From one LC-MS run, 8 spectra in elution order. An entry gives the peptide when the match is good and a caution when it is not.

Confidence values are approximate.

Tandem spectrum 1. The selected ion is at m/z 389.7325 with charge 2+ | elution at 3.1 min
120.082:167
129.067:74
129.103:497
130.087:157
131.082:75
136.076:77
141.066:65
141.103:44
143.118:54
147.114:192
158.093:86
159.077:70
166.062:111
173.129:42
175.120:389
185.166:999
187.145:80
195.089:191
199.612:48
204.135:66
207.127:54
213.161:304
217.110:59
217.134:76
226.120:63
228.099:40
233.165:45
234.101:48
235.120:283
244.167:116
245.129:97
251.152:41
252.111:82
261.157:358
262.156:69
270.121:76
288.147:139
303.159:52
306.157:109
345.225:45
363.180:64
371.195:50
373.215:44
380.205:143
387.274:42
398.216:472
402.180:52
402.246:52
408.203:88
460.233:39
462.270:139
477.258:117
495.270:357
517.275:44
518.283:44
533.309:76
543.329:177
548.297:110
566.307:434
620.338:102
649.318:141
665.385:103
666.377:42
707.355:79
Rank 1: LVPAHGGK [high]
Calculated mass: 777.4497 Da | Precursor error: +0.9 ppm
Annotation: 129.103 y1-H2O, 130.087 y1-NH3, 147.114 y1, 185.166 a2, 199.612 y4++, 204.135 y2, 213.161 b2, 252.111 internal-HGG, 261.157 y3, 306.157 internal-PAH, 363.180 internal-PAHG, 380.205 y4-H2O, 398.216 y4, 566.307 y6

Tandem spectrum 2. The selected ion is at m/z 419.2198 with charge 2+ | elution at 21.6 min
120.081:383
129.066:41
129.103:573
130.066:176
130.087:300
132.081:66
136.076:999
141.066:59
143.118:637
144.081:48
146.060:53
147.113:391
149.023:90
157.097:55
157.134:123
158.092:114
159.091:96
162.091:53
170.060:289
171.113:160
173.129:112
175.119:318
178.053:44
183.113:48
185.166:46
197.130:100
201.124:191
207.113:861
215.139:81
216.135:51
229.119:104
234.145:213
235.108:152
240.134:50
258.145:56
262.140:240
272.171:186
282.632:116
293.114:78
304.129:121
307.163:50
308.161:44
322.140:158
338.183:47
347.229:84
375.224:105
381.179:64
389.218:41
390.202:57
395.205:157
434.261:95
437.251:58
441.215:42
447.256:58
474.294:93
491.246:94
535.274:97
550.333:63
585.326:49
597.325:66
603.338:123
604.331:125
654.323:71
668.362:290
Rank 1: AYEVIDK [high]
Calculated mass: 836.4280 Da | Precursor error: -3.5 ppm
Annotation: 129.103 y1-H2O, 130.087 y1-NH3, 136.076 Imm-Y, 147.113 y1, 207.113 a2, 235.108 b2, 262.140 y2, 375.224 y3, 474.294 y4, 585.326 y5-H2O, 603.338 y5

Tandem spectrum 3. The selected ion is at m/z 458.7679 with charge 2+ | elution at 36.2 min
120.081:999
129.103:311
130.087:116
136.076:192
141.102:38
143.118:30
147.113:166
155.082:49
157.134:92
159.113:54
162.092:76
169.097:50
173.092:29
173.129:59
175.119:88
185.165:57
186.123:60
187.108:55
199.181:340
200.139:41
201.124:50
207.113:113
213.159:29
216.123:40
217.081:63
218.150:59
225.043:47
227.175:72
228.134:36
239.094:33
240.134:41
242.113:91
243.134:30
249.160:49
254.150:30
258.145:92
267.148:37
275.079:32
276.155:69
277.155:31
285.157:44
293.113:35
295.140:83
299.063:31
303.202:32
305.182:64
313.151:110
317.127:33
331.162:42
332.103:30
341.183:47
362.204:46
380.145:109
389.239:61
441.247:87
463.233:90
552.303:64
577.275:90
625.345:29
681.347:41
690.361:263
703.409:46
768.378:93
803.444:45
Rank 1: LIINC(+57.02)GVK [high]
Calculated mass: 915.5212 Da | Precursor error: +0.1 ppm
Annotation: 129.103 y1-H2O, 130.087 y1-NH3, 147.113 y1, 199.181 a2, 227.175 b2, 303.202 y3, 317.127 internal-C(+57.02)GV, 332.103 internal-NC(+57.02)G, 463.233 y4, 577.275 y5, 690.361 y6, 803.444 y7

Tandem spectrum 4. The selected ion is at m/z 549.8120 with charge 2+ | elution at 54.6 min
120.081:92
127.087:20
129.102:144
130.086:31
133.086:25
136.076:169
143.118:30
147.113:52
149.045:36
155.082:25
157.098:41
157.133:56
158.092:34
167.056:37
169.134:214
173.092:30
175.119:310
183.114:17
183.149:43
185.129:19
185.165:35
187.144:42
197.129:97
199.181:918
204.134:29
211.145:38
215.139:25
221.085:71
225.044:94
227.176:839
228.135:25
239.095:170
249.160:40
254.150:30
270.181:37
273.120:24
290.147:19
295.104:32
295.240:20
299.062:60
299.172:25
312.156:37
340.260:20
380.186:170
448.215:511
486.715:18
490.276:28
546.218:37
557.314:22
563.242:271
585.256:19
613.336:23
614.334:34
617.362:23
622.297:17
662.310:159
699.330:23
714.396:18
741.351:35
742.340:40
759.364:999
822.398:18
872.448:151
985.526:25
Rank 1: ILIPVDGTDR [very high]
Calculated mass: 1097.6081 Da | Precursor error: +1.2 ppm
Annotation: 158.092 y1-NH3, 169.134 internal-PV-CO, 175.119 y1, 183.149 internal-IP-CO, 197.129 internal-PV, 199.181 a2, 211.145 internal-IP, 227.176 b2, 273.120 y2-NH3, 290.147 y2, 312.156 internal-PVD, 340.260 b3, 380.186 y7++, 448.215 y4, 546.218 y5-NH3, 563.242 y5, 585.256 internal-PVDGTD, 662.310 y6, 741.351 y7-H2O, 742.340 y7-NH3, 759.364 y7, 872.448 y8, 985.526 y9

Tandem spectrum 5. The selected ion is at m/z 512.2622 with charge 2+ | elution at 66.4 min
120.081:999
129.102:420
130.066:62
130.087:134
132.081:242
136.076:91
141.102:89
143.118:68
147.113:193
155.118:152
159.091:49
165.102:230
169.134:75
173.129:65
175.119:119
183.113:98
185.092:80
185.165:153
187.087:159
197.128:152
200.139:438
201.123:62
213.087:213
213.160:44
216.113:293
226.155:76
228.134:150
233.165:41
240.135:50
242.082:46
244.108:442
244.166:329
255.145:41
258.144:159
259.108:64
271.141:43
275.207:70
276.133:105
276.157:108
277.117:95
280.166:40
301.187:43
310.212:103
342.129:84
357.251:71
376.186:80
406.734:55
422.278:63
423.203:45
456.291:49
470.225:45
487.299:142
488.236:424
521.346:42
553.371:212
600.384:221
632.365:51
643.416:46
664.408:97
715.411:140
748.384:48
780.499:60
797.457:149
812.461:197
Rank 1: FQFIPDEK [high]
Calculated mass: 1022.5073 Da | Precursor error: +2.5 ppm
Annotation: 120.081 Imm-F, 129.102 y1-H2O, 130.087 y1-NH3, 147.113 y1, 258.144 y2-H2O, 259.108 b2-NH3, 276.133 b2, 276.157 y2, 342.129 internal-PDE, 423.203 b3, 470.225 y4-H2O, 488.236 y4, 748.384 y6

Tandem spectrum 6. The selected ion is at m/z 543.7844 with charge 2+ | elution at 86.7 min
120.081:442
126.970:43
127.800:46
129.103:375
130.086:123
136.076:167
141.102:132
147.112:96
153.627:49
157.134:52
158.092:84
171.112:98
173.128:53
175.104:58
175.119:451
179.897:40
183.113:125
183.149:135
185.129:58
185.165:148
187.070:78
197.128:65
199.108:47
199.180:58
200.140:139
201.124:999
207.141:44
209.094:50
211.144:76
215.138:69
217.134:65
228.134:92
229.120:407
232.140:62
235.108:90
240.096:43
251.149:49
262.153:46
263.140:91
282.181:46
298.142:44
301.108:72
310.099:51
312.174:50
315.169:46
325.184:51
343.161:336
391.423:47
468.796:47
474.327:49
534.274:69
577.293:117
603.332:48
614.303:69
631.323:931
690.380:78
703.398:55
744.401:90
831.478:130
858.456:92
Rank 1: DLNIPLMDR [moderate]
Annotation: 158.092 y1-NH3, 175.119 y1, 183.149 internal-IP-CO, 200.140 internal-LN-CO, 201.124 a2, 211.144 internal-IP, 228.134 internal-LN, 229.120 b2, 315.169 a3, 343.161 b3, 534.274 y4, 614.303 y5-NH3, 631.323 y5, 744.401 y6, 858.456 y7

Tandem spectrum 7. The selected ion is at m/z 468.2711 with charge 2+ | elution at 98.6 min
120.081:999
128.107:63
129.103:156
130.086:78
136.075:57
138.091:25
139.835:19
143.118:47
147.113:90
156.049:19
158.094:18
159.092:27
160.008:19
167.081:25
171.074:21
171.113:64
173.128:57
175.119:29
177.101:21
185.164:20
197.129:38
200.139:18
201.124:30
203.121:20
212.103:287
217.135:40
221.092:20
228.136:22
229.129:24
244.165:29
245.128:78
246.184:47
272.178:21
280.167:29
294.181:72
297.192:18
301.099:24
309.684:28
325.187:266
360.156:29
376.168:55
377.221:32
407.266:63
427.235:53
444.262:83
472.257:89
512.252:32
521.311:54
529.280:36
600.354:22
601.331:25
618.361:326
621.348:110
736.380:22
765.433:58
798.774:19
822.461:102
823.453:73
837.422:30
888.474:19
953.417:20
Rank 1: unidentified

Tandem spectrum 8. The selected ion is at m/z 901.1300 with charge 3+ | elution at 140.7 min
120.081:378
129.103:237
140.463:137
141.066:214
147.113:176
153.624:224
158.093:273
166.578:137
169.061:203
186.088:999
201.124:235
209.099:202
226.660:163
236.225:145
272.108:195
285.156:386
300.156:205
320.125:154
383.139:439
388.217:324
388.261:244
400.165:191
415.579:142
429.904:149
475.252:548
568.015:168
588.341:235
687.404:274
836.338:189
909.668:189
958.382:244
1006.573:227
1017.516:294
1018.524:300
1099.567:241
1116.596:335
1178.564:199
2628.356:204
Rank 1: NAVEAGVNVSLETGMLVNSEVISGPSK [high]
Calculated mass: 2700.3640 Da | Precursor error: +1.5 ppm
Annotation: 129.103 y1-H2O, 147.113 y1, 158.093 a2, 169.061 b2-NH3, 186.088 b2, 201.124 internal-SL, 285.156 b3, 300.156 internal-AVE, 388.217 y4, 475.252 y5, 588.341 y6, 687.404 y7, 1017.516 y10, 1018.524 y10 isotope, 1099.567 y11-NH3, 1116.596 y11

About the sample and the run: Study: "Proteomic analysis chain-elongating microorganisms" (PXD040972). Recorded for this sample: organism: Clostridium kluyveri-dominated enrichment culture; material: cell pellet; medium: mineral medium. Enzymatic digestion was performed using trypsin. Which instrument and fragmentation? Q Exactive and HCD.